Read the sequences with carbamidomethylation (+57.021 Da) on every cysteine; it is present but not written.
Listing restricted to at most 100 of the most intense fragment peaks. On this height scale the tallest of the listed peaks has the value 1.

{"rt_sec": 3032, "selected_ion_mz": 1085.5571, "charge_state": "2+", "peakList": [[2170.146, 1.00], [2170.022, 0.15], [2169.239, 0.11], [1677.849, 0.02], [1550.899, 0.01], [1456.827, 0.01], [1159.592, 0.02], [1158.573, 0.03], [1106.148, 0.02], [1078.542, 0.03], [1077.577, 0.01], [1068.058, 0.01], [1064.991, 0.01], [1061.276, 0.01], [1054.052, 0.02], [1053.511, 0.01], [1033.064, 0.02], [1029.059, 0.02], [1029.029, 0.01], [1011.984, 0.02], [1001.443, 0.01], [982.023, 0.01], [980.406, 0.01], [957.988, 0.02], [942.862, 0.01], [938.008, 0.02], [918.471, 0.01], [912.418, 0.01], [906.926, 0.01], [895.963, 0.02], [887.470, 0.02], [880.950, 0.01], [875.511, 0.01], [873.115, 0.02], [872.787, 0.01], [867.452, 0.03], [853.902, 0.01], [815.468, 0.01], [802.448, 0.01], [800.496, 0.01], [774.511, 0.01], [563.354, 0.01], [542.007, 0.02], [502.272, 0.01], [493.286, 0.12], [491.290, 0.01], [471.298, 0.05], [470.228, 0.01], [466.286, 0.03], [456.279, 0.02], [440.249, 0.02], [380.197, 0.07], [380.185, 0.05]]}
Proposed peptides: {"IHELPGGYDINYVIDGPIGK": "good, 90%"}
PTMs: none
Chemical formula: C100H152N24O30
Calculated monoisotopic mass: 2169.1106 Da
Precursor error: -5.1 ppm
Share of listed intensity explained: 60%
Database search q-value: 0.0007
Residues the ladder does not order: H2-E3, P5-Y8, D9-D15, G16-K20
Fragment ions:
380.197  b3
471.298  y5
493.286  b4
867.452  b8
887.470  y17-17^2+
895.963  y17^2+
918.471  b17-18^2+
1029.029  y19^2+
1677.849  y16
2170.146  parent

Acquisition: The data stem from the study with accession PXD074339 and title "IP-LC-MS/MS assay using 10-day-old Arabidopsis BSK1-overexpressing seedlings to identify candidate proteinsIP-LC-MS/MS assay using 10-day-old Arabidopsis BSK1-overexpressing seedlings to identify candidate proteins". Species: Arabidopsis thaliana. Sample details: material: seedlings; time: 10 days; extract: anti-GFP immunoprecipitation. The proteins underwent trypsin digestion. Acquisition: CID on timsTOF Pro.